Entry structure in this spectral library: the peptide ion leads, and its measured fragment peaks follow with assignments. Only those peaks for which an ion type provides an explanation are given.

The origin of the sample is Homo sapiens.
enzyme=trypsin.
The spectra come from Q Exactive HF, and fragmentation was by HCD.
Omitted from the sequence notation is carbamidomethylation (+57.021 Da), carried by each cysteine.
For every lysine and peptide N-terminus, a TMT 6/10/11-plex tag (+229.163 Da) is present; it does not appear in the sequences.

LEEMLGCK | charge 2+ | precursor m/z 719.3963
230.170	100	cleaved tag
315.259	18	a1
343.254	23	b1
376.276	22	y1
444.302	4	a2
472.297	12	b2
536.306	4	y2
573.345	7	a3
593.328	15	y3
601.339	24	b3
704.385	5	a4
706.412	8	y4
732.379	16	b4
817.467	3	a5
837.451	5	y5
845.463	6	b5
902.483	4	b6
966.491	3	y6
Confidence: 99%